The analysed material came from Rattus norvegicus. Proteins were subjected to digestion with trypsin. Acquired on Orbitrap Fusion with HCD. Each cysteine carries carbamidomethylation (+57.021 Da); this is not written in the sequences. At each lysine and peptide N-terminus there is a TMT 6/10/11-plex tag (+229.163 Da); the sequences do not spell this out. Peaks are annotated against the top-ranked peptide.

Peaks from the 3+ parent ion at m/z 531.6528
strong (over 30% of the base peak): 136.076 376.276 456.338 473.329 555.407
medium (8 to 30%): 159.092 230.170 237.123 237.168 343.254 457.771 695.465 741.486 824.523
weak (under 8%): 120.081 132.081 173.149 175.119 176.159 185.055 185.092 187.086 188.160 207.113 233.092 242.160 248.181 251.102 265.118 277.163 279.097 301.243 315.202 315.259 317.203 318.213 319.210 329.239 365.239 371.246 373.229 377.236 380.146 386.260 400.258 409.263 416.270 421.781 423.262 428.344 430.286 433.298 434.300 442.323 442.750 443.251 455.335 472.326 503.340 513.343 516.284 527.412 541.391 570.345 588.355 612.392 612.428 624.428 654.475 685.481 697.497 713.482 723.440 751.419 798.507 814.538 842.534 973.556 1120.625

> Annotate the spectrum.
376.276 = y1, 473.329 = y2, 237.168 = y2++, 588.355 = y3, 751.419 = y4, 343.254 = b1, 456.338 = b2, 555.407 = b3, 741.486 = b4, 842.534 = b5, 1120.625 = b7, 570.345 = y3-H2O, 824.523 = b5-H2O, 315.259 = a1, 428.344 = a2, 527.412 = a3, 814.538 = a5, 237.123 = TY-CO internal, 251.102 = YD-CO internal, 265.118 = TY internal, 279.097 = YD internal, 380.146 = TYD internal, 136.076 = imm Y, 159.092 = imm W, 230.170 = whole tag

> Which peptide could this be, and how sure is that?
1) LLVWTYDPK (confidence 99%)

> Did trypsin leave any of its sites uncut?
There are none.

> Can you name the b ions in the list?
b1, b2, b3, b4, b5 and b7.

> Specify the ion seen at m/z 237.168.
Peak m/z 237.168 -> y2++: the last 2 residues (PK), charge 2+.

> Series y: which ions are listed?
y1, y2, y3 and y4.